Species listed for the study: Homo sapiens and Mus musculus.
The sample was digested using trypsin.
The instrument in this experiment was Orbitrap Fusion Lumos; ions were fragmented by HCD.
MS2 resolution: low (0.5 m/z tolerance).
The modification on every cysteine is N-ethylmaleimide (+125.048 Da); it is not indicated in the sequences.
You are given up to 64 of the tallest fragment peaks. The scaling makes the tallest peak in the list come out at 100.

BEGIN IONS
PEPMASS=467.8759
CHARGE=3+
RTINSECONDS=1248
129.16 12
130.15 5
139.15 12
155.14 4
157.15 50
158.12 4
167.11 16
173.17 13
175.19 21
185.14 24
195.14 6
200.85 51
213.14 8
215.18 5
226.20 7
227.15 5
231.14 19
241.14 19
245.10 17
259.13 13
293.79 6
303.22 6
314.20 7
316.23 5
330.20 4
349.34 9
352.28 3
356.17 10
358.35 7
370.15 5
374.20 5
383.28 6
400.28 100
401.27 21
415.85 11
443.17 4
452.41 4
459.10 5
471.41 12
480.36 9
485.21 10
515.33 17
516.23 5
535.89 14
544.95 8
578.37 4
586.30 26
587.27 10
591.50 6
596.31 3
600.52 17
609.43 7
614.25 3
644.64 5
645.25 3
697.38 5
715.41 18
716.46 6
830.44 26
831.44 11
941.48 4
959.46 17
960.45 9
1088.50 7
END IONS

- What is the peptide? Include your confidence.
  {"[+42.0106]-AAEEEDEADPKR": "85%"}

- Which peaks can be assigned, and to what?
  157.15 is a2 or y1-H2O, 167.11 is b2-H2O, 175.19 is y1, 185.14 is b2, 200.85 is y3^2, 293.79 is y5^2, 303.22 is y2, 314.20 is b3, 349.34 is y6-H2O^2, 358.35 is y6^2, 383.28 is y3-NH3, 400.28 is y3, 401.27 is y3 M+1, 415.85 is y7^2, 443.17 is b4, 471.41 is y8-H2O^2, 480.36 is y8^2, 515.33 is y4, 516.23 is y4 M+1, 535.89 is y9-H2O^2, 544.95 is y9^2, 586.30 is y5, 587.27 is y5 M+1, 600.52 is y10-H2O^2, 609.43 is y10^2, 614.25 is b11^2, 697.38 is y6-H2O, 715.41 is y6, 716.46 is y6 M+1, 830.44 is y7, 831.44 is y7 M+1, 941.48 is y8-H2O, 959.46 is y8, 960.45 is y8 M+1, 1088.50 is y9

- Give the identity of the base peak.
  The identity of the m/z 400.28 peak is y3: the last 3 residues (PKR), charge 1+.

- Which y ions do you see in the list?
  y1, y2, y3, y4, y5, y6, y7, y8, y9 and y10.